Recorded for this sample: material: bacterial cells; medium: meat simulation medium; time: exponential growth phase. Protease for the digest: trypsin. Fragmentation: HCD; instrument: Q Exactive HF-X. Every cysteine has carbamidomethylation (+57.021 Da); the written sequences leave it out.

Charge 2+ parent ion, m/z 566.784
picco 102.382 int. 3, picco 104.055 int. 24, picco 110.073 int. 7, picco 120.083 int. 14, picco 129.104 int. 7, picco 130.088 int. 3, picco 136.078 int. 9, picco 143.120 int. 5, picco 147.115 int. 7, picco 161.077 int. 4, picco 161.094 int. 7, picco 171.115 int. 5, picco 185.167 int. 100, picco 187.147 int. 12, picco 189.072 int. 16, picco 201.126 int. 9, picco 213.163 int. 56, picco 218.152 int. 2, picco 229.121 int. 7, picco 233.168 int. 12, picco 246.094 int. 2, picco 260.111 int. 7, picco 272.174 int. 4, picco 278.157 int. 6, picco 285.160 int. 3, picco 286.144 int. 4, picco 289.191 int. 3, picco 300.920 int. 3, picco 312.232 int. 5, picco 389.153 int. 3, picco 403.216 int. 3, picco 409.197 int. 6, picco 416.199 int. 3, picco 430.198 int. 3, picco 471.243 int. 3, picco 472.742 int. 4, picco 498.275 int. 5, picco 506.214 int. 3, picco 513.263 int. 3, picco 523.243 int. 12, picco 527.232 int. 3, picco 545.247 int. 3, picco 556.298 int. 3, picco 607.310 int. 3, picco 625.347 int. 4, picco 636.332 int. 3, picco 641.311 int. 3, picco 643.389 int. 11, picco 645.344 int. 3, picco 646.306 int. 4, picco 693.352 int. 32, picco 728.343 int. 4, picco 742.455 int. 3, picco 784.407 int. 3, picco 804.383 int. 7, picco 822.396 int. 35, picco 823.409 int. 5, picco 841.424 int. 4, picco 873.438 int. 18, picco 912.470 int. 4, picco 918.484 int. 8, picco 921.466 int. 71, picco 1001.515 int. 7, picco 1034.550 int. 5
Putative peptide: QYLAGDFYR
Estimated probability: 60%
Could also be: anything else, probability 40%
Measured neutral mass: 1131.553 Da
Peak identities: immonium F = 120.083; immonium Y = 136.078; y6 = 728.343; y7-H2O = 823.409; y7 = 841.424